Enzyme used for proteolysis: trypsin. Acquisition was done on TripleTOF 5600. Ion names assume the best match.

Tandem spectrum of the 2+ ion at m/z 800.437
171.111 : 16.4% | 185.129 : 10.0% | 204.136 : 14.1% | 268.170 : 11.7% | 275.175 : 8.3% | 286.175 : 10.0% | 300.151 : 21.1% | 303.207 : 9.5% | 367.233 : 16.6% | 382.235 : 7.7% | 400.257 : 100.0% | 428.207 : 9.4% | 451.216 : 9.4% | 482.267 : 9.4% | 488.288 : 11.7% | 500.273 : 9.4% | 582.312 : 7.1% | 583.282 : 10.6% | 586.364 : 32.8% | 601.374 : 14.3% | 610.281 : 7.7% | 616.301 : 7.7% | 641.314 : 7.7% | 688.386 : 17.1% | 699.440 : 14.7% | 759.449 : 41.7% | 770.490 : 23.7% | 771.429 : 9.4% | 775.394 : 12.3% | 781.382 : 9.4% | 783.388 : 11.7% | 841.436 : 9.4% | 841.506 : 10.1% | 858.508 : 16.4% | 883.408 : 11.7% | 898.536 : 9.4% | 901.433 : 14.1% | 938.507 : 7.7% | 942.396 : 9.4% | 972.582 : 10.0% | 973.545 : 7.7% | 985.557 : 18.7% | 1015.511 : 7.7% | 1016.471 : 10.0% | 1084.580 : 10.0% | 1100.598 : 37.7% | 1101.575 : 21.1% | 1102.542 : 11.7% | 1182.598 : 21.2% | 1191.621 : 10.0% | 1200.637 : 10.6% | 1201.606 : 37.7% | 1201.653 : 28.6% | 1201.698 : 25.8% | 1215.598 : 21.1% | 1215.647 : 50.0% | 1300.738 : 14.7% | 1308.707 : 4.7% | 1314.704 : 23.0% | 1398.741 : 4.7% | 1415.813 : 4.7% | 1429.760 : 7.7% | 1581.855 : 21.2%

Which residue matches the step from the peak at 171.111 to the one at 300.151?
Observed 129.040, residue mass 129.043, matched to glutamate (E).

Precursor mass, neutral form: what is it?
1598.859 Da [(m/z − 1.00728) × 2].

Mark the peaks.
- y2 +GK, 204.14
- y3 +V, 303.21
- y4 +P, 400.26
- y6 +SV, 586.36
- y7 +I, 699.44
- y8 +A, 770.49
- y9 +A, 841.51
- y10 +G, 898.54
- y11 +S, 985.56
- y12 +D, 1100.60
- y13 +T, 1201.65
- y15 +EV, 1429.76
- b2 +GL, 171.11
- b3 +E, 300.15
- b5 +VT, 500.27
- b10, 901.43
- y3-NH3, 286.18
- b5-H2O, 482.27
- b10-H2O, 883.41
- b13-H2O, 1182.60
- AI internal, 185.13

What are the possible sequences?
GLEVTDSGAAISVPVGK
ID confidence: 0.99
Next best: none in contention

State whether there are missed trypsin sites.
It has none.

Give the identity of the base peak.
The signal at m/z 400.257 is annotated y4: the last 4 residues (PVGK), charge 1+.

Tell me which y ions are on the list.
y2, y3, y4, y6, y7, y8, y9, y10, y11, y12, y13 and y15.